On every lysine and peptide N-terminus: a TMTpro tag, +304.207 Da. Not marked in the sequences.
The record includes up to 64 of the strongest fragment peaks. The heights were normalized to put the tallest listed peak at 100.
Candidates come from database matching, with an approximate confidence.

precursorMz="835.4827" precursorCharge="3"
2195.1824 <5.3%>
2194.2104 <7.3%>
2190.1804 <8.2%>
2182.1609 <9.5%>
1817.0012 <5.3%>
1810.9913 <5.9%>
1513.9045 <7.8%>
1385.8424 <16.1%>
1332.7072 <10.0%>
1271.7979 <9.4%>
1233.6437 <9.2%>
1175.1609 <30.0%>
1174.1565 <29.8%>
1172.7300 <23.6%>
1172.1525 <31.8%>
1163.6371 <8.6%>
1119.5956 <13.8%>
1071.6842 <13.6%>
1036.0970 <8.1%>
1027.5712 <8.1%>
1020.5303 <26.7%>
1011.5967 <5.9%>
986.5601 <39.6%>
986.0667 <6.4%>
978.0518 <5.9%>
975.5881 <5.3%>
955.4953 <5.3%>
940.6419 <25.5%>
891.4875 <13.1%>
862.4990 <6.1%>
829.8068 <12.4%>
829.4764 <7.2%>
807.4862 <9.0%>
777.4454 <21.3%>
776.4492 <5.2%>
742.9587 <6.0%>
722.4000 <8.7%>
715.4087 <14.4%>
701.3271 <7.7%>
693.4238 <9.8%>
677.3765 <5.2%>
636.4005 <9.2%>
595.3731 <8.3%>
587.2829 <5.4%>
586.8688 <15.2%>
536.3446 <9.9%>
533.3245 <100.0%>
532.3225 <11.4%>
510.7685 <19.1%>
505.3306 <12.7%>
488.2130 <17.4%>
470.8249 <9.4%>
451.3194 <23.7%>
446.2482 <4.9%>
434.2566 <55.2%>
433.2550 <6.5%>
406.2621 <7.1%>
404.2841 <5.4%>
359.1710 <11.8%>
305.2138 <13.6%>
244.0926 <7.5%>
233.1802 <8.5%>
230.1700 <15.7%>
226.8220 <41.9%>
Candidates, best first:
  EVPFNEVNVTMGKK (confidence 99%)
Modifications: only the fixed ones | Explained intensity: 64% | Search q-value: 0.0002 | Measured neutral mass: 2503.426 Da
What each peak is: 244.09 int. NE, 305.21 intact tag, 359.17 int. PFN, 406.26 a1, 434.26 b1, 451.32 y1, 470.82 y3^2, 488.21 int. PFNE, 505.33 a2, 533.32 b2, 536.34 y4^2, 586.87 y5^2, 587.28 int. PFNEV, 636.40 y6^2, 693.42 y7^2, 701.33 int. PFNEVN, 742.96 y8^2, 777.45 b4, 807.49 y9^2, 829.48 prec-H2O^3, 829.81 prec-NH3^3, 891.49 b5, 940.64 y3, 978.05 y12-NH3^2, 986.56 y12^2, 1020.53 b6, 1027.57 b13^2, 1036.10 y13^2, 1071.68 y4, 1119.60 b7, 1172.73 y5, 1233.64 b8, 1271.80 y6, 1332.71 b9, 1385.84 y7

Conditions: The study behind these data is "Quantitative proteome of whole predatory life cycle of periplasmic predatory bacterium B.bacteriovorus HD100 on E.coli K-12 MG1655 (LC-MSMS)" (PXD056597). The sample material stems from Bdellovibrio bacteriovorus HD100. Conditions of this sample: strain: HD100 and K-12 MG1655; material: cell pellet; genotype: wild type; medium: Ca/HEPES buffer. Digestion of the proteins employed trypsin. Measurements were performed with Orbitrap Fusion Lumos as the instrument.